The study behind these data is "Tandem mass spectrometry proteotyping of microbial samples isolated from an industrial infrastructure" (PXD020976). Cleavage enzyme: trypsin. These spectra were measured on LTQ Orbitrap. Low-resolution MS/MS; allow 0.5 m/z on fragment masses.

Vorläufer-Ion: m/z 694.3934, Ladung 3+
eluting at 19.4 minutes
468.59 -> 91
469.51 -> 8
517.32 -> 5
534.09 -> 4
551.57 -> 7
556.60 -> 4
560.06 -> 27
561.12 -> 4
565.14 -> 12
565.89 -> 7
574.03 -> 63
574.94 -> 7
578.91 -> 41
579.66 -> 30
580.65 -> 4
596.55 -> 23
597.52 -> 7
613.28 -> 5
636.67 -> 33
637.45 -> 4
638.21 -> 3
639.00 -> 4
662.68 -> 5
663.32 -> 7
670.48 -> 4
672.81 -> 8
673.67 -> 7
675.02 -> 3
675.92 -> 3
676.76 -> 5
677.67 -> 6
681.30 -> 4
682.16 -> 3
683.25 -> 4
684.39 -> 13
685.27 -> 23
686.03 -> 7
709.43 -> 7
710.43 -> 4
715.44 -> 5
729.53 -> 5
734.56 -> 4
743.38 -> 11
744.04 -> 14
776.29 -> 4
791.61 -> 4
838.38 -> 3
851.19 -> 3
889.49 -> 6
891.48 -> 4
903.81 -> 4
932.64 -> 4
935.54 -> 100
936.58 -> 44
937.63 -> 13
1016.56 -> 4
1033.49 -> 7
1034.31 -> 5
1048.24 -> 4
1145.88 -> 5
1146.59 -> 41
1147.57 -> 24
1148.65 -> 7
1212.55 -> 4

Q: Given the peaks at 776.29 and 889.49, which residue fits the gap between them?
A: The step is 113.20; leucine or isoleucine (L/I) has residue mass 113.08 and matches it.

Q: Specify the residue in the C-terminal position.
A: Lysine, i.e. K.

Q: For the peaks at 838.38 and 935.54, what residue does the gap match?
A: The two peaks differ by 97.16; this matches proline (P), residue mass 97.05.

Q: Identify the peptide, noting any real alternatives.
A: LNKEYAGITGVPELPPLAAK (confidence 99%)

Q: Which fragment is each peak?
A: 468.59 y9++, 565.14 b11-H2O++ or b11-NH3++, 574.03 b11++, 596.55 y6, 597.52 y6 13C, 709.43 y7, 710.43 y7 13C, 743.38 b14++, 776.29 b7, 838.38 y8, 889.49 b8, 932.64 b18++, 935.54 y9, 936.58 y9 13C, 1146.59 b11, 1147.57 b11 13C

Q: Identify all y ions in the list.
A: y6, y7, y8 and y9.

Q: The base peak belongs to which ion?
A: m/z 935.54 is due to y9, that is, the last 9 residues (PELPPLAAK), charge 1+.

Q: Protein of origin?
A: Aspartate aminotransferase (LEL_06047, A0A168GDU7, Akanthomyces lecanii), residues 88 to 107.